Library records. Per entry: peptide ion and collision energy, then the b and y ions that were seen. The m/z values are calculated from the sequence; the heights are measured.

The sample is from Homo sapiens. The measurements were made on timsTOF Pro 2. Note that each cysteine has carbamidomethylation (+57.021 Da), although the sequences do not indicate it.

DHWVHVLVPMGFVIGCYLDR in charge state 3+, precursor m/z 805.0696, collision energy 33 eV
253.093/42 <b2>; 363.666/50 <y5++>; 387.688/49 <b6++>; 439.172/12 <b3>
444.230/100 <b7++>; 448.718/70 <y7++>; 493.764/70 <b8++>; 498.253/64 <y8++>
538.241/28 <b4>; 542.290/54 <b9++>; 566.293/72 <y4>; 571.787/26 <y9++>
607.811/23 <b10++>; 636.321/82 <b11++>; 675.300/12 <b5>; 709.856/58 <b12++>
714.344/59 <y12++>; 726.324/38 <y5>; 759.390/77 <b13++>; 774.368/11 <b6>
783.345/76 <y6>; 844.443/30 <b15++>; 887.452/45 <b7>; 896.429/48 <y7>
986.521/60 <b8>; 995.498/28 <y8>; 1142.566/23 <y9>; 1199.588/34 <y10>
1271.635/24 <b11>; 1330.628/25 <y11>; 1418.704/12 <b12>; 1427.681/45 <y12>

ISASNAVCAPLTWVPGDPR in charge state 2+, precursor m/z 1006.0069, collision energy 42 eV
272.160/15 <b3>; 272.172/29 <y2>; 541.273/100 <y5>; 544.273/17 <b6>
640.341/14 <y6>; 643.341/15 <b7>; 803.372/4 <b8>; 826.421/12 <y7>
874.409/13 <b9>; 927.468/4 <y8>; 1084.546/9 <b11>; 1137.605/18 <y10>
1185.593/4 <b12>; 1208.642/11 <y11>; 1368.673/17 <y12>; 1371.673/9 <b13>
1467.741/16 <y13>; 1470.741/4 <b14>; 1538.778/8 <y14>

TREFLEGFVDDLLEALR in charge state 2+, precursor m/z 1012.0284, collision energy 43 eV
258.156/32 <b2>; 359.240/13 <y3>; 647.351/54 <b5>; 714.451/72 <y6>
776.394/50 <b6>; 829.478/100 <y7>; 980.484/67 <b8>; 1194.579/15 <b10>
1247.663/58 <y11>; 1309.606/14 <b11>; 1376.706/65 <y12>

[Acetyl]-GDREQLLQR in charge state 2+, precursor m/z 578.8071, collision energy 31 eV
416.262/11 <y3>; 500.210/58 <b4>; 529.346/24 <y4>; 628.269/58 <b5>
657.404/38 <y5>; 741.353/26 <b6>; 786.447/100 <y6>; 854.437/58 <b7>
982.495/11 <b8>

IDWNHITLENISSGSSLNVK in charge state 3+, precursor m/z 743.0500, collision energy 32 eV
229.118/50 <b2>; 390.195/11 <b6++>; 415.198/46 <b3>; 439.733/68 <y9++>
440.719/10 <b7++>; 496.275/51 <y10++>; 497.261/65 <b8++>; 553.296/78 <y11++>
561.783/44 <b9++>; 617.817/28 <y12++>; 618.804/66 <b10++>; 666.299/8 <b5>
674.359/73 <y13++>; 675.346/20 <b11++>; 762.378/11 <b13++>; 779.383/100 <b6>
834.405/9 <b15++>; 878.458/71 <y9>; 880.431/18 <b7>; 934.463/45 <b17++>
991.484/68 <b18++>; 991.542/87 <y10>; 993.515/8 <b8>; 1105.585/42 <y11>
1122.558/57 <b9>; 1234.627/74 <y12>; 1236.601/25 <b10>; 1347.711/9 <y13>

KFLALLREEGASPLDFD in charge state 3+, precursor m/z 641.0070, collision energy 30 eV
281.113/71 <y2>; 573.376/35 <b5>; 606.277/41 <y5>; 614.856/15 <b11++>
658.372/95 <b12++>; 686.460/15 <b6>; 706.898/32 <b13++>; 763.440/36 <b14++>
820.954/100 <b15++>; 1315.737/41 <b12>

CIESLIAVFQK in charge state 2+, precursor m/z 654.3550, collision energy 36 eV
274.122/48 <b2>; 275.171/11 <y2>; 403.165/56 <b3>; 422.240/100 <y3>
490.197/28 <b4>; 521.308/61 <y4>; 592.345/60 <y5>; 603.281/24 <b5>
705.429/15 <y6>; 716.365/37 <b6>; 787.402/40 <b7>; 818.513/39 <y7>
905.545/51 <y8>; 1034.588/66 <y9>

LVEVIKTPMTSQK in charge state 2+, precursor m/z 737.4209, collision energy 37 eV
213.160/49 <b2>; 275.171/19 <y2>; 342.202/64 <b3>; 441.271/100 <b4>
463.251/36 <y4>; 554.355/61 <b5>; 691.344/36 <y6>; 783.497/98 <b7>
792.392/37 <y7>; 920.487/18 <y8>; 1033.571/55 <y9>; 1132.639/18 <y10>
1261.682/37 <y11>

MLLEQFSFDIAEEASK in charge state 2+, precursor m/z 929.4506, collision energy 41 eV
245.132/38 <b2>; 305.182/19 <y3>; 358.216/64 <b3>; 434.225/23 <y4>
487.258/100 <b4>; 563.267/54 <y5>; 615.317/35 <b5>; 634.304/52 <y6>
747.388/11 <y7>; 762.385/23 <b6>; 849.417/9 <b7>; 862.415/36 <y8>
1009.484/31 <y9>; 1096.516/61 <y10>; 1224.597/9 <b10>; 1243.584/48 <y11>
1371.643/36 <y12>; 1500.685/43 <y13>; 1613.769/46 <y14>

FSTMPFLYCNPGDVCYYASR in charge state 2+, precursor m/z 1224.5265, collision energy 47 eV
333.188/70 <y3>; 336.155/48 <b3>; 467.196/30 <b4>; 496.251/39 <y4>
711.317/61 <b6>; 819.345/72 <y6>; 824.401/15 <b7>; 918.414/48 <y7>
987.464/18 <b8>; 1033.441/35 <y8>; 1147.495/15 <b9>; 1187.515/69 <y10>
1261.538/18 <b10>; 1301.558/100 <y11>; 1461.589/28 <y12>; 1624.652/20 <y13>

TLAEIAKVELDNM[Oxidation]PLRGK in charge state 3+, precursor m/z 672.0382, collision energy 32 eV
286.176/61 <b3>; 415.219/52 <b4>; 473.742/82 <y8++>; 528.303/13 <b5>
570.372/58 <y5>; 592.332/23 <b11++>; 599.340/53 <b6>; 644.340/72 <y11++>
708.387/66 <y12++>; 717.408/23 <y6>; 743.906/65 <y13++>; 800.448/48 <y14++>
831.451/27 <y7>; 864.969/42 <y15++>; 900.488/100 <y16++>; 946.477/11 <y8>
955.546/11 <b9>; 957.030/45 <y17++>; 1183.657/25 <b11>; 1188.604/40 <y10>
1287.673/40 <y11>; 1415.767/37 <y12>

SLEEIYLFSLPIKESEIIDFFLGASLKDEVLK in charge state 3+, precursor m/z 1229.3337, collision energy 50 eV
330.166/100 <b3>; 459.209/84 <b4>; 488.308/27 <y4>; 530.306/83 <y10++>
572.293/13 <b5>; 603.335/12 <y5>; 731.430/33 <y6>; 735.356/28 <b6>
831.953/38 <b14++>; 844.514/16 <y7>; 848.440/27 <b7>; 904.514/91 <y16++>
995.508/32 <b8>; 996.532/54 <b17++>; 1002.583/60 <y9>; 1053.074/56 <b18++>
1059.604/12 <y10>; 1082.540/55 <b9>; 1172.688/32 <y11>; 1184.122/49 <b20++>
1195.625/13 <b10>; 1246.188/57 <y22++>; 1302.730/62 <y23++>; 1346.246/32 <y24++>
1378.228/26 <b24++>; 1419.781/62 <y25++>; 1557.854/26 <y27++>; 1599.847/15 <b28++>
1614.396/54 <y28++>

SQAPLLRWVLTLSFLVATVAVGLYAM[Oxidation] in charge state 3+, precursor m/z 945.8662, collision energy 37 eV
237.090/37 <y2>; 400.154/91 <y3>; 513.238/100 <y4>; 570.259/53 <y5>
669.328/86 <y6>; 689.914/88 <b12++>; 740.365/44 <y7>; 863.506/25 <b15++>
913.040/74 <b16++>; 940.481/21 <y9>; 948.559/19 <b17++>; 999.083/37 <b18++>
1011.518/47 <y10>; 1051.605/74 <b9>; 1110.586/18 <y11>; 1133.670/18 <b21++>
1162.180/56 <b22++>; 1164.689/42 <b10>; 1218.723/18 <b23++>; 1226.705/61 <y22++>
1300.254/18 <b24++>; 1378.821/49 <b12>; 1612.921/37 <b14>

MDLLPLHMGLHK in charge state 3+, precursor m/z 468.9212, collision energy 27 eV
360.159/68 <b3>; 361.692/45 <y6++>; 418.234/63 <y7++>; 454.277/55 <y4>
466.760/64 <y8++>; 523.302/100 <y9++>; 561.296/26 <b10++>; 585.318/53 <y5>
722.377/64 <y6>; 835.461/34 <y7>; 932.513/28 <y8>; 1045.598/11 <y9>